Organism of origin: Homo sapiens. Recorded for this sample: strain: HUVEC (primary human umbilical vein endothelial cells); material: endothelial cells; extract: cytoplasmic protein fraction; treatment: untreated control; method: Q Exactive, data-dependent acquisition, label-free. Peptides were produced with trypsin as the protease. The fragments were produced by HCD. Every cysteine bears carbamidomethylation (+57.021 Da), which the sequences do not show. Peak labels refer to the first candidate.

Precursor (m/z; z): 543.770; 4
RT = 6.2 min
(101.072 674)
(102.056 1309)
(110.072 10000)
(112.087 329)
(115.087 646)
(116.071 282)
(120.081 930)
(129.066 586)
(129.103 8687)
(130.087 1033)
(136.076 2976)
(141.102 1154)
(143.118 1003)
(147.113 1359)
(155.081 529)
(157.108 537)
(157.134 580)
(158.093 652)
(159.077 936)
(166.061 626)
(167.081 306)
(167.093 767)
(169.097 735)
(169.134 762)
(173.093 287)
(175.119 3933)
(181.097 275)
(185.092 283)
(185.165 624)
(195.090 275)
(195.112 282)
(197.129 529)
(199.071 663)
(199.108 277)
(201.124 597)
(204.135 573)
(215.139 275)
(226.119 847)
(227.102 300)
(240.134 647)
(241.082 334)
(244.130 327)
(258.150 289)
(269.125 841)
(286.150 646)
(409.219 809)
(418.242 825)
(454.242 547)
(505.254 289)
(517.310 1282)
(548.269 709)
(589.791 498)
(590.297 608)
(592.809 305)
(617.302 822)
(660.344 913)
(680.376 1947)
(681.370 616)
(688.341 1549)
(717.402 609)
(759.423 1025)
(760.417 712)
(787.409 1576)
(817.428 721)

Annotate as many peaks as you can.
175.119 (y1), 418.242 (y3), 517.310 (y4), 680.376 (y5), 817.428 (y6), 409.219 (y6++), 286.150 (b2), 454.242 (b4), 617.302 (b5), 688.341 (b6), 787.409 (b7), 548.269 (b10++), 157.108 (y1-H2O), 158.093 (y1-NH3), 269.125 (b2-NH3), 102.056 (a1), 660.344 (a6), 141.102 (internal PA-CO), 169.097 (internal PA), 244.130 (internal KD), 110.072 (imm(H)), 112.087 (imm(R-NH3)), 136.076 (imm(Y))

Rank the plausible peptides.
ERPAYAVHGNM[Oxidation]LHYVKDR (confidence 90%)

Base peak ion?
The peak at m/z 110.072 belongs to imm(H), i.e. the immonium ion of histidine.

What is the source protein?
Coatomer subunit alpha (COPA, P53621), residues 322 to 339.

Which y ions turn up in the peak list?
y1, y3, y4, y5 and y6.